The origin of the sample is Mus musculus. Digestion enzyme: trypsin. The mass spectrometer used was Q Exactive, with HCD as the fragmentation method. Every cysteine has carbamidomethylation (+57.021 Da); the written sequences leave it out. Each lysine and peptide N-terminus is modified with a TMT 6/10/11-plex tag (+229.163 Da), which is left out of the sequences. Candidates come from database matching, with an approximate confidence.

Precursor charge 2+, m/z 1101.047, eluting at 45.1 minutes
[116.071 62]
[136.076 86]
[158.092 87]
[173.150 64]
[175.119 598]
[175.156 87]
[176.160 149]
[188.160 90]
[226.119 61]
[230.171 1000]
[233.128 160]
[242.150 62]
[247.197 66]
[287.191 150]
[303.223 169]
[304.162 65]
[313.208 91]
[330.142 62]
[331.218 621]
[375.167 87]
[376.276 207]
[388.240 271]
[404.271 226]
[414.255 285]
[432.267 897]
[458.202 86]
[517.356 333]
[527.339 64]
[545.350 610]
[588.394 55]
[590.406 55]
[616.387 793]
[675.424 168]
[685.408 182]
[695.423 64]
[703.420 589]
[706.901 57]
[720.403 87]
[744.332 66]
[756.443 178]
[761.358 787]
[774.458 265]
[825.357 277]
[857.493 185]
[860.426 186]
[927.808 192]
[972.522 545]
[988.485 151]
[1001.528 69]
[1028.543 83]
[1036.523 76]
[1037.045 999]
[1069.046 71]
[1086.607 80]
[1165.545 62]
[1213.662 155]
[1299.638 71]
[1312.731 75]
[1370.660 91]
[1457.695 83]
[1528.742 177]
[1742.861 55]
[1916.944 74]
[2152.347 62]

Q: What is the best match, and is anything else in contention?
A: TTLASAM[Oxidation]DIQVPYNM[Oxidation]ER (very strong, 99%)

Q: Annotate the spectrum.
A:
136.076  immonium Y
158.092  y1-NH3
175.119  y1
230.171  intact tag
242.150  int IQ
303.223  a1
304.162  y2
331.218  b1
375.167  int PYN
404.271  a2
414.255  b2-H2O
432.267  b2
517.356  a3
527.339  b3-H2O
545.350  b3
588.394  a4
616.387  b4
675.424  a5
685.408  b5-H2O
703.420  b5
756.443  b6-H2O
761.358  y6-CH4SO
774.458  b6
825.357  y6
857.493  b7-CH4SO
860.426  y7-CH4SO
972.522  b8-CH4SO
988.485  y8-CH4SO
1036.523  b8
1069.046  prec-CH4SO++
1213.662  b10-CH4SO
1312.731  b11-CH4SO